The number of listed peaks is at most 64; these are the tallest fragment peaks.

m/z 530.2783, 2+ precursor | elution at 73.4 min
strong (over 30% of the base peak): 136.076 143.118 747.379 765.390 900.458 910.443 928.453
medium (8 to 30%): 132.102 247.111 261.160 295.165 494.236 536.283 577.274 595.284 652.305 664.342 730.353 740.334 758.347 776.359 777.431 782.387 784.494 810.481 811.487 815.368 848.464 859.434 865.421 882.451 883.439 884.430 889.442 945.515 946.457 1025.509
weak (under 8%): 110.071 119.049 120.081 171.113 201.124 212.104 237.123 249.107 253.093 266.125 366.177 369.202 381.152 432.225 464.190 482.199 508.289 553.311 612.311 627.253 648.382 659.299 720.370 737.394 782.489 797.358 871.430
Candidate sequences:
1. GLIDHQTYL, probability 0.90
2. ISDLAQHYL, probability 0.05
The evidence is split between these peptides.
Elemental formula: C48H74N12O15
Theoretical neutral mass: 1058.5397 Da
Precursor error: +2.3 ppm
Intensity explained: 64%
Residues the ladder does not order: G1-L2, D4-H5
What each peak is, assuming the first:
765.390: b7
136.076: imm Y
928.453: b8
910.443: b8-H2O
900.458: a8
747.379: b7-H2O
143.118: a2
295.165: y2
889.442: y7
664.342: b6
132.102: y1
758.347: y6-H2O
776.359: y6
494.236: internal-IDHQ
536.283: b5
871.430: y7-H2O
366.177: internal-IDH
381.152: internal-DHQ
482.199: internal-DHQT
253.093: internal-DH
110.071: imm H
171.113: b2
737.394: a7
508.289: a5
266.125: internal-HQ
Likely also present: NPAENFRVL, 2+, precursor 530.28. Ions: b2 212.104, y5 648.382, y6 777.431, y7 848.464, y8 945.515

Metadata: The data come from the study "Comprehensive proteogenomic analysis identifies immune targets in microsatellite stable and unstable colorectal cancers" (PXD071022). Biological source: Homo sapiens. Conditions of this sample: material: primary tumor tissue (colon); clinical group: colorectal adenocarcinoma; extract: HLA class I peptides (W6/32 immunoprecipitation). Take into account that no protease digestion was applied to these peptides. Data were collected on Orbitrap Ascend.